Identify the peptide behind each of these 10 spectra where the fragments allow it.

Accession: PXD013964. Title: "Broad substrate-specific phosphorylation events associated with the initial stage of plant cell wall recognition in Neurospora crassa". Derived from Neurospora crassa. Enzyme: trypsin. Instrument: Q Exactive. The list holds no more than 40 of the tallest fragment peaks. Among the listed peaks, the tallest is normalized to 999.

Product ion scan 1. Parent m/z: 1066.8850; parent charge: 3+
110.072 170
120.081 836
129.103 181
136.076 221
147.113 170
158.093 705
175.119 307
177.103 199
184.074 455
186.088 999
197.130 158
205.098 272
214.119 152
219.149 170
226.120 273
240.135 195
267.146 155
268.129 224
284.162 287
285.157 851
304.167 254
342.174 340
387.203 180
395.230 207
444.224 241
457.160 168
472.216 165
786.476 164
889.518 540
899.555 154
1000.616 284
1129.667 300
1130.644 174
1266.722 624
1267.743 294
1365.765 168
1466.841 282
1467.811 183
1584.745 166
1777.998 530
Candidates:
#1 NAVGFVDQEDTMLPTLTVHETILNSALLR at M+1 - 0.80
#2 NAVGFVDQ[Deamidated]EDTMLPTLTVHETILNSALLR - 0.10
The 1 Da shift has two readings: isotope or deamidation.
Assigned peaks (best match): 175.119 is y1; 786.476 is y7; 899.555 is y8; 1000.616 is y9; 1129.667 is y10; 1266.722 is y11; 1365.765 is y12; 1466.841 is y13; 1777.998 is y16; 889.518 is y16(2+); 186.088 is b2; 285.157 is b3; 342.174 is b4; 267.146 is b3-18; 268.129 is b3-17; 472.216 is b5-17; 158.093 is a2; 177.103 is internal GF-28; 205.098 is internal GF; 304.167 is internal VGF; 110.072 is imm. H; 120.081 is imm. F

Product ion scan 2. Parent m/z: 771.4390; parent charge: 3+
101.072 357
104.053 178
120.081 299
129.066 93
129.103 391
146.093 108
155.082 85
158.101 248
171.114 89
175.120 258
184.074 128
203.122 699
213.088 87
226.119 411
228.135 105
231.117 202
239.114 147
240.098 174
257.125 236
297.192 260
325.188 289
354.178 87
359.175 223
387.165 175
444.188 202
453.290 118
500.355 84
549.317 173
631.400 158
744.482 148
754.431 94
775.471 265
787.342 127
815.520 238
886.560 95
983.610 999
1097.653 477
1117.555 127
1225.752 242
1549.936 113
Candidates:
#1 MVQQFGAPGAVKNPAALMLLVR at M+1 - 0.98
Theoretical neutral mass: 2310.2704 Da
Assigned peaks: 175.120 is y1; 500.355 is y4; 631.400 is y5; 744.482 is y6; 815.520 is y7; 886.560 is y8; 983.610 is y9; 1097.653 is y10; 1225.752 is y11; 1549.936 is y15; 775.471 is y15(2+); 231.117 is b2; 359.175 is b3; 203.122 is a2; 129.066 is internal GA; 155.082 is internal PG; 171.114 is internal AV; 226.119 is internal GAP; 228.135 is internal VQ; 257.125 is internal QQ; 325.188 is internal PGAV; 354.178 is internal NPAA; 101.072 is imm. Q; 104.053 is imm. M; 120.081 is imm. F

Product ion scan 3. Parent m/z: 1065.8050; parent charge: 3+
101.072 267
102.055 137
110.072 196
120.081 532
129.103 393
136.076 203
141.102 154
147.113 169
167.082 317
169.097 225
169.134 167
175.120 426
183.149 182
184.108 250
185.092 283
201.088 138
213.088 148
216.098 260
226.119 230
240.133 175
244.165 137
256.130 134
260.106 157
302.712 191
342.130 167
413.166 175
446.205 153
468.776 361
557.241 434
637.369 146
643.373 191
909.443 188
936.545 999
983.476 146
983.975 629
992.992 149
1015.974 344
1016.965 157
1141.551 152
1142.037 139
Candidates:
#1 QMTNVLAS[Phospho]PGYGANPSDDEDDPPVHLFAR at M+2 - 0.40
#2 QMTNVLASPGYGANPS[Phospho]DDEDDPPVHLFAR at M+2 - 0.10
These differ only in where the modification sits.
Assigned peaks (best match): 175.120 is y1; 643.373 is y5; 936.545 is y8; 468.776 is y8(2+); 260.106 is b2; 557.241 is b5-17; 101.072 is a1; 446.205 is internal MTNV; 102.055 is imm. E; 110.072 is imm. H; 120.081 is imm. F; 136.076 is imm. Y

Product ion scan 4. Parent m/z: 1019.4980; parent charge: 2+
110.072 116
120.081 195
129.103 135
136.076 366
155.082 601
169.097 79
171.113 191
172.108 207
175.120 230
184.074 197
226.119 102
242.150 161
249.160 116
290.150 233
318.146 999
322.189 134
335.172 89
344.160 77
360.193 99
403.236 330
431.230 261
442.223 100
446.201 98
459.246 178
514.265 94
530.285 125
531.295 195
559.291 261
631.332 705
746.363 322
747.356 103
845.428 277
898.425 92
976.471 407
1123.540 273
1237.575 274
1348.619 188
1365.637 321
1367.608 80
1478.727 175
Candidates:
#1 LGAPGYIQNFMVDTAHFR at M+1 - 0.99
Theoretical neutral mass: 2035.9938 Da
Assigned peaks: 175.120 is y1; 322.189 is y2; 459.246 is y3; 530.285 is y4; 631.332 is y5; 746.363 is y6; 845.428 is y7; 976.471 is y8; 1123.540 is y9; 1237.575 is y10; 1365.637 is y11; 1478.727 is y12; 898.425 is y15(2+); 171.113 is b2; 242.150 is b3; 559.291 is b6; 442.223 is y3-17; 1348.619 is y11-17; 531.295 is a6; 155.082 is internal PG; 169.097 is internal AP; 226.119 is internal GAP; 318.146 is internal PGY; 431.230 is internal PGYI; 110.072 is imm. H; 120.081 is imm. F; 136.076 is imm. Y

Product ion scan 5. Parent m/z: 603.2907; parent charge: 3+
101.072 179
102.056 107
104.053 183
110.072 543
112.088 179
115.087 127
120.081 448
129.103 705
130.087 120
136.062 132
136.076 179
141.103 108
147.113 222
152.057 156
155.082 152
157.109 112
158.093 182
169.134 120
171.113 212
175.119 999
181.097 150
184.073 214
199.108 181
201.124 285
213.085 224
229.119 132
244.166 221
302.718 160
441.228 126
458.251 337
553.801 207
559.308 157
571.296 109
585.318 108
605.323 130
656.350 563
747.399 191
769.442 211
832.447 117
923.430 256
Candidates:
#1 QSS[Phospho]SSRLPDLPTPWR at M+1 - 0.30
#2 QSSSS[Phospho]RLPDLPTPWR at M+1 - 0.25
#3 QSSS[Phospho]SRLPDLPTPWR at M+1 - 0.20
#4 QS[Phospho]SSSRLPDLPTPWR at M+1 - 0.05
These differ only in where the modification sits.
Assigned peaks (best match): 175.119 is y1; 458.251 is y3; 559.308 is y4; 656.350 is y5; 769.442 is y6; 157.109 is y1-18; 158.093 is y1-17; 441.228 is y3-17; 747.399 is y13-98(2+); 101.072 is a1; 112.088 is imm. R-17

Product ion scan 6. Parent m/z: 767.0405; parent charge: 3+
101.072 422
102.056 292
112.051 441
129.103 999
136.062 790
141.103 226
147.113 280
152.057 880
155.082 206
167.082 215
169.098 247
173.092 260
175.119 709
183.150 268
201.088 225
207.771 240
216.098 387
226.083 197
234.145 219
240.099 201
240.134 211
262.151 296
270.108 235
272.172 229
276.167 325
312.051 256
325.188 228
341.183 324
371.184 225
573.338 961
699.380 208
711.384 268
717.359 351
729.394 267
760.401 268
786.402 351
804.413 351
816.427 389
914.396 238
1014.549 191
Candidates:
#1 KEIGTTSSPLNQQSSS[Phospho]PSLTR at M+1 - 0.70
#2 KEIGTTSSPLNQQSS[Phospho]SPSLTR at M+1 - 0.15
These differ only in where the modification sits.
Assigned peaks (best match): 175.119 is y1; 276.167 is y2; 573.338 is y5; 914.396 is y8; 804.413 is b8; 1014.549 is b10; 729.394 is y7-98; 816.427 is y8-98; 240.134 is b2-18; 786.402 is b8-18; 325.188 is internal PLN; 101.072 is imm. Q; 102.056 is imm. E

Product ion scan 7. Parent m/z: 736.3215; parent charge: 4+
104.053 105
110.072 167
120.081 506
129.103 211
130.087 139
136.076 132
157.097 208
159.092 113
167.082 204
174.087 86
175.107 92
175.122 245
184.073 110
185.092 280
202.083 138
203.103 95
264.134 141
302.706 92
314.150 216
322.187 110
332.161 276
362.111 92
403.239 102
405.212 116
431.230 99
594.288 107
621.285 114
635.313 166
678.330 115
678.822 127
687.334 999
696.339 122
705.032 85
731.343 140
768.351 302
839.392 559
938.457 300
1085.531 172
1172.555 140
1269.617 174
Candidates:
#1 NSSFT[Phospho]PPSPPTMAGNSGYLSHHSASSSR at M+1 - 0.15
#2 NSSFTPPS[Phospho]PPTMAGNSGYLSHHSASSSR at M+1 - 0.15
#3 NSSFTPPSPPTMAGNSGY[Phospho]LSHHSASSSR at M+1 - 0.05
#4 NSS[Phospho]FTPPSPPTMAGNSGYLSHHSASSSR at M+1 - 0.05
These differ only in where the modification sits.
Assigned peaks (best match): 175.122 is y1; 594.288 is y6; 731.343 is y7; 202.083 is b2; 332.161 is y3-17; 184.073 is b2-18; 174.087 is a2; 104.053 is imm. M; 110.072 is imm. H; 120.081 is imm. F; 136.076 is imm. Y

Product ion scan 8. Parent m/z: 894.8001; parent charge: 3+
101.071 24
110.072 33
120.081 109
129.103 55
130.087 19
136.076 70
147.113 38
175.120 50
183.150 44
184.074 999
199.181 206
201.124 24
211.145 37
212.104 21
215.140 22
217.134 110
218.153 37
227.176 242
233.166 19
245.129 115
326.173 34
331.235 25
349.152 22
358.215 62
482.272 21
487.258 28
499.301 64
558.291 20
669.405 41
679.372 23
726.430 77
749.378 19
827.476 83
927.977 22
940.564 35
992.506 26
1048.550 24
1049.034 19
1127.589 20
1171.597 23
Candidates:
#1 YSGITSSYYSFLATSLLTGGLPNLR at M+1 - 0.90
Theoretical neutral mass: 2680.3748 Da
Assigned peaks: 175.120 is y1; 499.301 is y4; 669.405 is y6; 726.430 is y7; 827.476 is y8; 940.564 is y9; 482.272 is y4-17; 120.081 is imm. F; 136.076 is imm. Y

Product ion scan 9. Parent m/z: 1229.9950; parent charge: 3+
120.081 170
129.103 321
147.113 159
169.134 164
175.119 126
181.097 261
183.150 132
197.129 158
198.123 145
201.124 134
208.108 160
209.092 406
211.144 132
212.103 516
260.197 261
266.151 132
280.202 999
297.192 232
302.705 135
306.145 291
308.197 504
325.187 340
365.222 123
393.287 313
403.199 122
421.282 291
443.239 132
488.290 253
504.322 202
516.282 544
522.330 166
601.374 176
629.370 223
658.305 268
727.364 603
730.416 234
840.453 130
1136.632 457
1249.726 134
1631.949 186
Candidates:
#1 QPPPLITSLQSAGLETPNLPVSVLPAKLPS[Phospho]EGDLK at M+1 - 0.60
Assigned peaks: 147.113 is y1; 260.197 is y2; 129.103 is y1-18; 727.364 is y7-98; 840.453 is y8-98; 1136.632 is y11-98; 1249.726 is y12-98; 1631.949 is y16-98; 208.108 is b2-18; 209.092 is b2-17; 306.145 is b3-17; 403.199 is b4-17; 516.282 is b5-17; 629.370 is b6-17; 730.416 is b7-17; 198.123 is a2; 297.192 is internal PAK; 308.197 is internal PPL; 325.187 is internal PNL; 421.282 is internal PPLI; 522.330 is internal PPLIT

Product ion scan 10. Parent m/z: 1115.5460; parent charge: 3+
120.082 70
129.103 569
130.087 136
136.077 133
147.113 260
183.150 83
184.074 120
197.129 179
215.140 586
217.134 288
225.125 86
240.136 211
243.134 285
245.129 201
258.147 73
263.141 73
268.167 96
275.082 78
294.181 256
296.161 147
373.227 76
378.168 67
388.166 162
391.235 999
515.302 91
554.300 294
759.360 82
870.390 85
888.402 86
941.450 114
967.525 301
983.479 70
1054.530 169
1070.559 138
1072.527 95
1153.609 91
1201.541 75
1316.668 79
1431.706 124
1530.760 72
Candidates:
#1 ELASDEKDLAEQN[Deamidated]IEKVDYVIC[Carbamidomethyl]NLYPFK - 0.45
#2 ELASDEKDLAEQNIEKVDYVIC[Carbamidomethyl]NLYPFK at M+1 - 0.35
#3 ELASDEKDLAEQ[Deamidated]NIEKVDYVIC[Carbamidomethyl]NLYPFK - 0.10
The 1 Da shift has two readings: isotope or deamidation.
Assigned peaks (best match): 147.113 is y1; 294.181 is y2; 391.235 is y3; 554.300 is y4; 941.450 is y7; 1054.530 is y8; 1153.609 is y9; 1316.668 is y10; 1431.706 is y11; 1530.760 is y12; 243.134 is b2; 888.402 is b8; 1072.527 is b10; 1201.541 is b11; 129.103 is y1-18; 130.087 is y1-17; 225.125 is b2-18; 296.161 is b3-18; 870.390 is b8-18; 983.479 is b9-18; 215.140 is a2; 217.134 is internal PF-28; 240.136 is internal EK-18; 245.129 is internal PF; 258.147 is internal EK; 263.141 is internal YV; 275.082 is internal C[Carbamidomethyl]N; 378.168 is internal VDY; 388.166 is internal IC[Carbamidomethyl]N; 120.082 is imm. F; 136.077 is imm. Y